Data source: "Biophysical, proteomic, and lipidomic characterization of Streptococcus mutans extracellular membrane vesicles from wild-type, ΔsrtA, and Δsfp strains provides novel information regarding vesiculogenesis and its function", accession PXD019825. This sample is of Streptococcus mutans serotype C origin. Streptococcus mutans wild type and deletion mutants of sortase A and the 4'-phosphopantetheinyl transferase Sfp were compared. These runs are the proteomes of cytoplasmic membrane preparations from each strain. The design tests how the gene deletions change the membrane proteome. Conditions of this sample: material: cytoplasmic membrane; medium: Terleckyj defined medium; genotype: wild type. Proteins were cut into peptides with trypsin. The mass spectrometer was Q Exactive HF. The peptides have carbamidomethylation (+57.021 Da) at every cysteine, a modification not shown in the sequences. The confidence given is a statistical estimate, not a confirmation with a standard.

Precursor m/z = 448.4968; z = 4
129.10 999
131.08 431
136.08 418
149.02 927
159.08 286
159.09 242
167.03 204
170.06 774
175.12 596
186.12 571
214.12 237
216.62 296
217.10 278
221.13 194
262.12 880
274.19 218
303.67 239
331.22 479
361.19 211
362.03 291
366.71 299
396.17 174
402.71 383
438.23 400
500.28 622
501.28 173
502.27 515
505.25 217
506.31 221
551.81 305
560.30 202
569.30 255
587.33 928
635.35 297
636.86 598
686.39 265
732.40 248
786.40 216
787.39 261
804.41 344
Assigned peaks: 131.08 -> a2+, 159.08 -> b2+, 175.12 -> y1+, 262.12 -> internal-GFG, 331.22 -> y2+, 361.19 -> internal-FNV, 402.71 -> y7++, 438.23 -> y8++, 502.27 -> y9++, 551.81 -> y10++, 587.33 -> y11++, 636.86 -> y12++, 686.39 -> y13++, 786.40 -> y7-H2O+, 787.39 -> y7-NH3+, 804.41 -> y7+
Match: GTFNVVAVKAPGFGDRR (confidence 0.99)
Modifications: none
Calculated mass: 1789.9588 Da
Precursor error: -0.4 ppm
Matched intensity: 45%
Bonds covered: 10 of 16
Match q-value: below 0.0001
Protein: Chaperonin GroEL (groEL, Q8CWW6)
Position in protein: 267-283
Species: Streptococcus mutans
Precursor neutral mass: 1789.958 Da
Residues whose order the peaks leave open: G1-T2, F3-N4, P11-D15